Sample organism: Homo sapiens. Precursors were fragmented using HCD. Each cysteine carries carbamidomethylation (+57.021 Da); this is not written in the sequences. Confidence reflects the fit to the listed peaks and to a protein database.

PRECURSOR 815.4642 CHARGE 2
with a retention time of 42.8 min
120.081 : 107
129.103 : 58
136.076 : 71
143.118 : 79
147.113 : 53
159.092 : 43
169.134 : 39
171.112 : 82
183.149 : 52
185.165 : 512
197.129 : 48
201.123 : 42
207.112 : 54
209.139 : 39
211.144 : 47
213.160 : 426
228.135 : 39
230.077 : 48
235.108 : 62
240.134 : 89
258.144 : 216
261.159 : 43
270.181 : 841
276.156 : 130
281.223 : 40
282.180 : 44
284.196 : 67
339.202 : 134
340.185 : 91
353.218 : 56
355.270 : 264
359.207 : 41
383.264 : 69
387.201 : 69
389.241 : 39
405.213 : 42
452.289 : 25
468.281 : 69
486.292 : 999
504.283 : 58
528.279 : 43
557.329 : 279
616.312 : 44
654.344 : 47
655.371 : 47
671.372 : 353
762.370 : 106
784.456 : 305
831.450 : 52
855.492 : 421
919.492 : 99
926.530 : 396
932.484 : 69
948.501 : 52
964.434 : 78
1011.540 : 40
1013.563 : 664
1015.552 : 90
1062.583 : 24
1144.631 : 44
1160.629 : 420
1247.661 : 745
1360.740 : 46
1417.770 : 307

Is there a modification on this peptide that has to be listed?
Negative.

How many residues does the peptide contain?
16 residues in total.

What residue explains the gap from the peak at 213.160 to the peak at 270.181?
The gap equals 57.021 and corresponds to glycine (G), which has a residue mass of 57.021.

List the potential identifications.
VLGLSFSAALNAPIEK
Match probability: 99%

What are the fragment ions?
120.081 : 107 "imm. F"
129.103 : 58 "y1-18"
136.076 : 71 "n/a"
143.118 : 79 "int(LG-28)"
147.113 : 53 "y1"
159.092 : 43 "n/a"
169.134 : 39 "n/a"
171.112 : 82 "int(LG)"
183.149 : 52 "int(PI-28)"
185.165 : 512 "a2"
197.129 : 48 "n/a"
201.123 : 42 "int(LS)"
207.112 : 54 "int(SF-28)"
209.139 : 39 "n/a"
211.144 : 47 "int(PI)"
213.160 : 426 "b2"
228.135 : 39 "int(LN)"
230.077 : 48 "n/a"
235.108 : 62 "int(SF)"
240.134 : 89 "n/a"
258.144 : 216 "y2-18"
261.159 : 43 "n/a"
270.181 : 841 "b3"
276.156 : 130 "y2"
281.223 : 40 "n/a"
282.180 : 44 "int(API)"
284.196 : 67 "int(LGL)"
339.202 : 134 "n/a"
340.185 : 91 "int(PIE)"
353.218 : 56 "n/a"
355.270 : 264 "a4"
359.207 : 41 "n/a"
383.264 : 69 "b4"
387.201 : 69 "n/a"
389.241 : 39 "y3"
405.213 : 42 "int(GLSF)"
452.289 : 25 "b5-18"
468.281 : 69 "y4-18"
486.292 : 999 "y4"
504.283 : 58 "n/a"
528.279 : 43 "n/a"
557.329 : 279 "y5"
616.312 : 44 "n/a"
654.344 : 47 "y6-17"
655.371 : 47 "n/a"
671.372 : 353 "y6"
762.370 : 106 "n/a"
784.456 : 305 "y7"
831.450 : 52 "n/a"
855.492 : 421 "y8"
919.492 : 99 "n/a"
926.530 : 396 "y9"
932.484 : 69 "n/a"
948.501 : 52 "n/a"
964.434 : 78 "n/a"
1011.540 : 40 "n/a"
1013.563 : 664 "y10"
1015.552 : 90 "n/a"
1062.583 : 24 "n/a"
1144.631 : 44 "b12"
1160.629 : 420 "y11"
1247.661 : 745 "y12"
1360.740 : 46 "y13"
1417.770 : 307 "y14"

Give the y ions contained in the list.
y1, y2, y3, y4, y5, y6, y7, y8, y9, y10, y11, y12, y13 and y14.

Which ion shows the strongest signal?
That peak, m/z 486.292, is y4: the last 4 residues (PIEK), charge 1+.